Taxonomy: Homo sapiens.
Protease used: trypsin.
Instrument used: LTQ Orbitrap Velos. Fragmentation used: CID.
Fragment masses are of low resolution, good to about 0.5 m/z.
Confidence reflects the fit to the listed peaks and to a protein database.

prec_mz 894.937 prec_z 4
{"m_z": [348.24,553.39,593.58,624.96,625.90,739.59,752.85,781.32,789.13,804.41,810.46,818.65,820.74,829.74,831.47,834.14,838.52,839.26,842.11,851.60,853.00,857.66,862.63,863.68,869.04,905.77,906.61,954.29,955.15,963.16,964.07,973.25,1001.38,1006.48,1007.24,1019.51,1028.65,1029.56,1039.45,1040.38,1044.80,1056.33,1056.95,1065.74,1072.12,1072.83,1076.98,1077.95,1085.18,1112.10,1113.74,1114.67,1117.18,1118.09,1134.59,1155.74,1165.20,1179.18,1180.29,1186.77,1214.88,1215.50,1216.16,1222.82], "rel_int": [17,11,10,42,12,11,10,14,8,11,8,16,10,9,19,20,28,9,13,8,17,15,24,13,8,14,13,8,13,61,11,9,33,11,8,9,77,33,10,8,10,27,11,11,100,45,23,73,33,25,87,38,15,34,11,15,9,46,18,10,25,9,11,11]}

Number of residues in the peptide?
Residues: 33.

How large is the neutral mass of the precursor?
Mass (neutral) 3575.719 Da, computed as (m/z − 1.00728) × 4.

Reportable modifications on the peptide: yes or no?
Yes. What should be reported: cyclisation to pyroglutamate on the N-terminus and oxidation on M13.

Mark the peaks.
y11(2+) at 624.96, y13(2+) +ND at 739.59, y14(2+) +V at 789.13, y15(2+) +F at 862.63, y17(2+) +NS at 963.16, y18(2+) +M at 1028.65, y19(2+) +I at 1085.18, y20(2+) +G at 1113.74, y22(2+) +AM(+15.99) at 1222.82, b3 +(-17.03)-QVH at 348.24, b8 at 831.47, b19(2+) at 1001.38, b22(2+) +VND at 1165.20

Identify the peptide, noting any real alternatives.
(-17.03)-QVHPDTGISSKAM(+15.99)GIMNSFVNDIFERIAGEASR
Reliability: fairly confident, 95%

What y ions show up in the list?
y11, y13, y14, y15, y17, y18, y19, y20 and y22.

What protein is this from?
Histone H2B type 1-D (H2BC5, P58876), residues 48 to 80 (shared; other genes: 11).